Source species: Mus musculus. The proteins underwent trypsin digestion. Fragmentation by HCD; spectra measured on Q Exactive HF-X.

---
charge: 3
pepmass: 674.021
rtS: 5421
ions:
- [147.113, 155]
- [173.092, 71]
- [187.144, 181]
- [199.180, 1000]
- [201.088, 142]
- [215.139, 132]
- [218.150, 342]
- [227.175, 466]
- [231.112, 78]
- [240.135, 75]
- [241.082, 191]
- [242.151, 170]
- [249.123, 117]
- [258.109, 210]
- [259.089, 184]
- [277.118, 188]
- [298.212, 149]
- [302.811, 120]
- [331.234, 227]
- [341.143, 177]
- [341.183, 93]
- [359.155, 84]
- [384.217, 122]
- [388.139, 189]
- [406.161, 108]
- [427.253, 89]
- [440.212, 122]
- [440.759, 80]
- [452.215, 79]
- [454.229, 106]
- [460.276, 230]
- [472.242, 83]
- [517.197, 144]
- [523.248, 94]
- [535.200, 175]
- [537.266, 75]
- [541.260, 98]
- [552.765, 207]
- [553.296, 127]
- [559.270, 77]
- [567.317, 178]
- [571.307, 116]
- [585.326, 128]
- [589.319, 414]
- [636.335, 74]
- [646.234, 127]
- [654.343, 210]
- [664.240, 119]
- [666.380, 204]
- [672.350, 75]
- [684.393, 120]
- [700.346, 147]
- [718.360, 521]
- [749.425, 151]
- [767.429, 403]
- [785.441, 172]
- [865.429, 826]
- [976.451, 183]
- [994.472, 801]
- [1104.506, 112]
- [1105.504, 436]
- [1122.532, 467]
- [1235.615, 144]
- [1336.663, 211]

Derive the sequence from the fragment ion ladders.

The precursor is at m/z 674.021, its charge is 3+, and its neutral mass is 2019.041 Da.

Start at 19.018 (water plus a proton) and follow the y series from the C-terminus:
y1 147.113: +128.095 = K
y2 218.150: +71.037 = A
y3 331.234: +113.084 = L/I
y4 460.276: +129.042 = E
y5 589.319: +129.043 = E
y6 718.360: +129.041 = E
y7 865.429: +147.069 = F
y8 994.472: +129.043 = E
y9 1122.532: +128.060 = Q
y10 1235.615: +113.083 = L/I
y11 1336.663: +101.048 = T
What remains between the final y ion and the whole peptide (MH+)? 683.39 = residues not identified by this step

The b ions, taken from the N-terminus, build up from a proton (1.007):
b2 227.175: +226.168 = maybe L/I + L/I
b3 298.212: +71.037 = A
b4 427.253: +129.041 = E
b6 585.326: +158.073 = tentatively A + S, or G + T, order unknown
b7 684.393: +99.067 = V
b8 785.441: +101.048 = T

What the steps support is <gap 226.168>AE<gap 158.073>VTLQEFEEELAK; they leave the rest open. Each L may be isoleucine.

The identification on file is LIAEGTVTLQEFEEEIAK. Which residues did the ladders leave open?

- LI: calculated 226.168, observed 226.168
- GT: calculated 158.069, observed 158.073
Calculated mass 2019.041 Da; observed 2019.041 Da.

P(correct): 0.99
Annotated peaks: 199.180 = a2, 865.429 = y7, 994.472 = y8, 718.360 = y6, 1122.532 = y9, 227.175 = b2, 1105.504 = y9-NH3, 589.319 = y5, 767.429 = b8-H2O, 218.150 = y2, 460.276 = y4, 331.234 = y3, 1336.663 = y11, 258.109 = int(QE), 552.765 = y9-H2O^2, 666.380 = b7-H2O, 277.118 = int(EF), 187.144 = int(TL-CO), 567.317 = b6-H2O, 535.200 = int(EFEE), 785.441 = b8, 242.151 = int(LQ), 147.113 = y1, 298.212 = b3, 700.346 = y6-H2O, 1235.615 = y10, 201.088 = int(AE), 215.139 = int(TL), 585.326 = b6, 684.393 = b7, 249.123 = int(EF-CO), 571.307 = y5-H2O, 406.161 = int(EFE), 427.253 = b4, 359.155 = int(AEGT), 472.242 = int(TLQE), 173.092 = int(AE-CO)